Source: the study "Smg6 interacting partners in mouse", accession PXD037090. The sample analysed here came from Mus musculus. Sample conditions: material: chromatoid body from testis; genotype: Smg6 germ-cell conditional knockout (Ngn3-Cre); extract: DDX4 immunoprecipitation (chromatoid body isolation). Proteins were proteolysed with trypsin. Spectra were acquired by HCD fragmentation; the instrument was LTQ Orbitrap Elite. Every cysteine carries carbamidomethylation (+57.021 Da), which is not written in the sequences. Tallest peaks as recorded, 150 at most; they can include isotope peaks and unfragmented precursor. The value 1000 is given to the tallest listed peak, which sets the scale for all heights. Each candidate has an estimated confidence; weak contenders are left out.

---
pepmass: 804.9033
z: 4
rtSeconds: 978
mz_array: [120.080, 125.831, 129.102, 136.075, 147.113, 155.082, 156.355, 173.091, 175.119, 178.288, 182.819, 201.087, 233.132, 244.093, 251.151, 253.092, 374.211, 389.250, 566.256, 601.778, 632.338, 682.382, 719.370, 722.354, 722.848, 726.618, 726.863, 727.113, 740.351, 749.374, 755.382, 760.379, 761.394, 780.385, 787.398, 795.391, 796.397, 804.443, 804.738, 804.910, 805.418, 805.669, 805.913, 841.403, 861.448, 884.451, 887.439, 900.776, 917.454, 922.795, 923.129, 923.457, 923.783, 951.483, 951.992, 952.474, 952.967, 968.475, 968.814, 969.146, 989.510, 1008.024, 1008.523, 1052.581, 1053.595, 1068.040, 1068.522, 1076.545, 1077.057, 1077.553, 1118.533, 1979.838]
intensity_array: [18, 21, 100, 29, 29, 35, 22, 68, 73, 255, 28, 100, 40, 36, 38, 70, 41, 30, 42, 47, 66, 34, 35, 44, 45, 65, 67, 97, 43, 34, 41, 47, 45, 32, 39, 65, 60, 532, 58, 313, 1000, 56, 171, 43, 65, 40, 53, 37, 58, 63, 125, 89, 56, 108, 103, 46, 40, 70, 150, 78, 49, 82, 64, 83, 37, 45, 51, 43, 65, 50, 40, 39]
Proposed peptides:
#1 AEIHDLQEEHIKERQELEQTQNELTR | 99%
PTMs: none | Elemental formula: C134H218N42O50 | Monoisotopic mass: 3215.5807 Da | Bond coverage: 15 of 25 | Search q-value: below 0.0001 | Taxon: Mus musculus | Order taken from the database: A1-E2, L6-E9, E13-L17, N22-E23, L24-T25
Interpreted peaks:
968.814,y23+++ iso1
923.129,y22+++ iso1
951.483,y15++
951.992,y15++ iso1
201.087,b2
923.457,y22+++ iso2
1008.024,y16++
969.146,y23+++ iso2
175.119,y1
968.475,y23+++
173.091,a2
632.338,y5
1077.057,y17++ iso1
861.448,y7
1008.523,y16++ iso1
922.795,y22+++
923.783,y22+++ iso3
887.439,y14++
1077.553,y17++ iso2
989.510,y8
760.379,y6
601.778,b10++
1068.040,y17-NH3++
722.354,b12++
1076.545,y17++
566.256,b5
1118.533,y9
884.451,y21+++
389.250,y3